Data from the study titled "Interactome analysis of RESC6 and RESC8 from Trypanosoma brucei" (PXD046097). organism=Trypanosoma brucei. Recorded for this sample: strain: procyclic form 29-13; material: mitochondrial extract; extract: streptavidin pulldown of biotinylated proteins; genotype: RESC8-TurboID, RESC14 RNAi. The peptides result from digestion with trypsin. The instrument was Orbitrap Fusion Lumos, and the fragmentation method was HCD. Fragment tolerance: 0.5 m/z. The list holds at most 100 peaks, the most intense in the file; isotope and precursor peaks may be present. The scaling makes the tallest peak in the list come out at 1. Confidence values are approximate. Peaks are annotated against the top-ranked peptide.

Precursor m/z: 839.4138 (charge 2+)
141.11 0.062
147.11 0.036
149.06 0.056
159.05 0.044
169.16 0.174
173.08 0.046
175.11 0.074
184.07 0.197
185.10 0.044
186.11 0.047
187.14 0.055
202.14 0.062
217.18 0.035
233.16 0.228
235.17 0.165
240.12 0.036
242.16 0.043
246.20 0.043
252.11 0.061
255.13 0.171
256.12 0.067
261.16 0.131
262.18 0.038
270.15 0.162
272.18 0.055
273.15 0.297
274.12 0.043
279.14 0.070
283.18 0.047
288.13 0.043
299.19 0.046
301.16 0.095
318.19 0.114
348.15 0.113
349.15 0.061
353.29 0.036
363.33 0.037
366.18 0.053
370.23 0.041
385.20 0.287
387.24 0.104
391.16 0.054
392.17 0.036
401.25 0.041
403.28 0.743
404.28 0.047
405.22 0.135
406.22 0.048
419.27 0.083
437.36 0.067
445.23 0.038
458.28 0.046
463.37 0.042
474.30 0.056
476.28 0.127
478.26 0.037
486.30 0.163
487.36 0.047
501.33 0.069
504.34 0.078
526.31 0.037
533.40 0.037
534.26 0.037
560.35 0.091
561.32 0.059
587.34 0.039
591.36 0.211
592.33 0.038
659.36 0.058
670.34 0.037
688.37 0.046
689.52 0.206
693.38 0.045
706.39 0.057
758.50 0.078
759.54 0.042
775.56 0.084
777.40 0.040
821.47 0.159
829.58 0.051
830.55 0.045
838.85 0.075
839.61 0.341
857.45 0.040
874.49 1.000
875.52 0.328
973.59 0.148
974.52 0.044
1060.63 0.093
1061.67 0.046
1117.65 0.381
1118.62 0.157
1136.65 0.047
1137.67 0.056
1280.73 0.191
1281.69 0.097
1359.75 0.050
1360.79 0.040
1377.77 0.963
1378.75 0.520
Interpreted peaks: 175.11: y1, 478.26: y4, 591.36: y5, 706.39: y6, 777.40: y7, 874.49: y8, 973.59: y9, 1060.63: y10, 1117.65: y11, 1280.73: y12, 1377.77: y13, 689.52: y13(2+), 202.14: b3, 301.16: b4, 561.32: b6, 857.45: y8-NH3, 1359.75: y13-H2O, 184.07: b3-H2O, 283.18: b4-H2O, 273.15: a4, 370.23: a5, 533.40: a6, 592.33: y5 13C, 875.52: y8 13C, 974.52: y9 13C, 1061.67: y10 13C, 1118.62: y11 13C, 1281.69: y12 13C, 1378.75: y13 13C
Best match: GSGVPYGSVPADIESSR [high, 99%]
Mods: none
Chemical formula: C71H112N20O27
Theoretical neutral mass: 1676.8006 Da
Precursor error: +7.4 ppm
Share of listed intensity explained: 48%
Bonds covered: 12 of 16
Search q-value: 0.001
From protein: Chaperone protein DNAJ, putative (Tb07.15M23.340, Q57Y63)
Residues: 25-41